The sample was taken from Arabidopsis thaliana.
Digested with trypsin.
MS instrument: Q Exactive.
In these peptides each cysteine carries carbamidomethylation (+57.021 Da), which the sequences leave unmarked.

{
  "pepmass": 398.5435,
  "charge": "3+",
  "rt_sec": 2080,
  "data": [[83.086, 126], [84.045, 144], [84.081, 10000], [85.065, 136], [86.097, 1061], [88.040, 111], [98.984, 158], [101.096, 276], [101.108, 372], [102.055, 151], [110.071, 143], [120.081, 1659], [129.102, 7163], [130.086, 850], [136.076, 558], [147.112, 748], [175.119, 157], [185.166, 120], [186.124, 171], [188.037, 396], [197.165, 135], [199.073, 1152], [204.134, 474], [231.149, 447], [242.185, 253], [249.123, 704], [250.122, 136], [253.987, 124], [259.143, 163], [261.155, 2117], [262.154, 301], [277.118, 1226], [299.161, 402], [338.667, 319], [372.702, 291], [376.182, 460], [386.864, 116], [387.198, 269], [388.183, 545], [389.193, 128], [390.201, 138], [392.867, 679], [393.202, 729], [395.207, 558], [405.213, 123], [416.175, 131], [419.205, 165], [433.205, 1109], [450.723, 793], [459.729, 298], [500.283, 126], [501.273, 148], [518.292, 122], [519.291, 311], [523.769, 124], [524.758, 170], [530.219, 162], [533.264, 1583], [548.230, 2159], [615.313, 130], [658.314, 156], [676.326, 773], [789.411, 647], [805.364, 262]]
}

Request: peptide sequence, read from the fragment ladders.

Since the precursor at m/z 398.5435 has charge 3+, its neutral mass is 1192.609 Da.

Reading the y ions from the C-terminus, with water plus a proton (19.018) as the start:
y1 147.112: +128.094 = K
y2 204.134: +57.022 = G
y3 261.155: +57.021 = G
y4 376.182: +115.027 = maybe D
y5 433.205: +57.023 = G
y6 548.230: +115.025 = D
y7 676.326: +128.096 = K
y8 789.411: +113.085 = L/I
Difference between MH+ and the last y ion: 404.20 = a gap, not read here

Start at 1.007 (a proton) and follow the b series from the N-terminus:
b(n) 405.213: +404.206 = a gap, not read here
b(n) 518.292: +113.079 = L/I

Reading, N- to C-terminus: <404.206>LKDG<115.027>GGK (unresolved stretches are given as masses). L is written for L/I.

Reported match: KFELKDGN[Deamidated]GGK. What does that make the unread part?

404.206: KFE, 404.206 by calculation
115.027: N[Deamidated], 115.027 by calculation
Peptide mass: 1192.609 Da (calculated).

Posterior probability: 0.99
Marked peaks:
m/z 84.05: imm. E-H2O
m/z 84.08: imm. K-NH3
m/z 86.10: imm. L/I
m/z 88.04: imm. D
m/z 101.11: a1
m/z 102.06: imm. E
m/z 120.08: imm. F
m/z 129.10: y1-H2O
m/z 130.09: y1-NH3
m/z 147.11: y1
m/z 186.12: y2-H2O
m/z 204.13: y2
m/z 242.19: internal LK
m/z 249.12: internal FE-CO
m/z 259.14: b2-NH3
m/z 261.16: y3
m/z 277.12: internal FE
m/z 338.67: y7++
m/z 372.70: b6-NH3++
m/z 376.18: y4
m/z 387.20: b3-H2O
m/z 388.18: b3-NH3
m/z 390.20: internal FEL
m/z 392.87: prec-NH3+++
m/z 393.20: prec-NH3+++ isotope
m/z 395.21: y8++
m/z 405.21: b3
m/z 416.18: y5-NH3
m/z 433.21: y5
m/z 450.72: y9-H2O++
m/z 459.73: y9++
m/z 500.28: b4-H2O
m/z 501.27: b4-NH3
m/z 518.29: b4
m/z 530.22: y6-H2O
m/z 533.26: y10++
m/z 548.23: y6
m/z 658.31: y7-H2O
m/z 676.33: y7
m/z 789.41: y8